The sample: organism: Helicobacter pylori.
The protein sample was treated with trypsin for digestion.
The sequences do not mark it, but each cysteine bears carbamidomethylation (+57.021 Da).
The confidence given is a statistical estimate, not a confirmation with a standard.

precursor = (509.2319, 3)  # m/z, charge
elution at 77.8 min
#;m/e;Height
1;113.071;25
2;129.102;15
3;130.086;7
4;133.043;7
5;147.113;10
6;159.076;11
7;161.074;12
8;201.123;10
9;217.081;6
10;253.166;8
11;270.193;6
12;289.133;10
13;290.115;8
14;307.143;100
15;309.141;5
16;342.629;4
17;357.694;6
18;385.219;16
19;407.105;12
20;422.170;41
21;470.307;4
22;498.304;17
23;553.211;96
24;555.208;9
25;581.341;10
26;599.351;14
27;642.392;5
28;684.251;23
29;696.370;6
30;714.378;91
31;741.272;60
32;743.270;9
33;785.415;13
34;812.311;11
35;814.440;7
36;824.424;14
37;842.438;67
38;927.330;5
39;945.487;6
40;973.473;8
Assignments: [(147.113, "y(1) +K"), (307.143, "y(2) +C"), (422.170, "y(3) +D"), (553.211, "y(4) +M"), (684.251, "y(5) +M"), (342.629, "y(5)(2+)"), (741.272, "y(6) +G"), (812.311, "y(7) +A"), (927.330, "y(8) +D"), (270.193, "b(2) +LR"), (385.219, "b(3) +D"), (498.304, "b(4) +L"), (599.351, "b(5) +T"), (714.378, "b(6) +D"), (357.694, "b(6)(2+)"), (785.415, "b(7) +A"), (842.438, "b(8) +G"), (973.473, "b(9) +M"), (129.102, "y(1)-18"), (130.086, "y(1)-17"), (289.133, "y(2)-18"), (290.115, "y(2)-17"), (253.166, "b(2)-17"), (581.341, "b(5)-18"), (696.370, "b(6)-18"), (824.424, "b(8)-18"), (470.307, "a(4)"), (814.440, "a(8)"), (945.487, "a(9)"), (217.081, "internal TD"), (407.105, "internal MDC"), (133.043, "imm C(cam)")]
Peptide: LRDLTDAGMMDCK
Assignment confidence: high, 99%
Other candidates: none
Formula: C60H104N18O22S3; Theoretical neutral mass: 1524.6735 Da; Mass error: +0.3 ppm; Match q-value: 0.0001; From protein: Elongation factor Ts (tsf, P55975); Neutral mass: 1524.674 Da; Order not shown by the fragments: L1-R2